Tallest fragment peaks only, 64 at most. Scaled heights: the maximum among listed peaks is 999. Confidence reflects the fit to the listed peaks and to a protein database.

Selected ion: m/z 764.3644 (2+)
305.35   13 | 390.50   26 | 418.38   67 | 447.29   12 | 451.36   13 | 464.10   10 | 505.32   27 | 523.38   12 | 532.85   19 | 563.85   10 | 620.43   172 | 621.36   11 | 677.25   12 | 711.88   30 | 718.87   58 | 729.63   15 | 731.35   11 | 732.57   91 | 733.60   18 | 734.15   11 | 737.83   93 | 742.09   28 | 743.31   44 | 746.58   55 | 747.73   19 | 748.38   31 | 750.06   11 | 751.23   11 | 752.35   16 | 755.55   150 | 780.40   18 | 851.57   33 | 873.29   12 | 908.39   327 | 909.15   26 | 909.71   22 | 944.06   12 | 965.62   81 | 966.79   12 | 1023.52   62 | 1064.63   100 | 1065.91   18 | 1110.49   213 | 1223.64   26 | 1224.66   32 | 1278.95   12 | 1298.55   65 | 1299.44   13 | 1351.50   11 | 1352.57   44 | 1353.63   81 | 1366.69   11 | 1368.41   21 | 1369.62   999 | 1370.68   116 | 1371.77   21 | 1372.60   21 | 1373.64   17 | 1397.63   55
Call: [+304.2071]-LSDC[+57.0215]ANVC[+57.0215]ER
Certainty: 99%
Elemental formula: C54[13C]7H103N17[15N]2O22S2
Mass error: +0.0 ppm
Bond coverage: 9 of 9
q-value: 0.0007
Organism: Mus musculus
Measured neutral mass: 1526.714 Da
Specificity: one end was not made by the enzyme
Stretches of unproven order: none
Annotation: 748.38 = y6, 908.39 = y7, 1023.52 = y8, 1110.49 = y9, 418.38 = b1, 505.32 = b2, 620.43 = b3, 851.57 = b5, 965.62 = b6, 1064.63 = b7, 1224.66 = b8, 1353.63 = b9, 390.50 = a1, 755.55 = prec-H2O^2, 621.36 = b3 13C, 966.79 = b6 13C

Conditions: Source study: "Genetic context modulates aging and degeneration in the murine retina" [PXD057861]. The sample was obtained from Mus musculus. Proteomics part of a multi-omics study of retinal aging across nine genetically diverse mouse strains (C57BL/6J, 129S1/SvImJ, NZO/HlLtJ, WSB/EiJ, CAST/EiJ, PWK/PhJ, NOD/ShiLtJ, A/J, BALB/cJ) at 4, 12 and 18+ months in both sexes. Retinal samples were randomized into TMTpro 16-plex multiplexes with a pooled carrier channel, so each run mixes strains and ages. The sample: material: retina; mixed conditions: nine mouse strains at 4, 12 and 18 months, both sexes, plus pooled carrier channel. The protein sample was treated with trypsin for digestion. Run on Orbitrap Eclipse, fragmented with CID. Fragment m/z values are accurate only to about 0.5.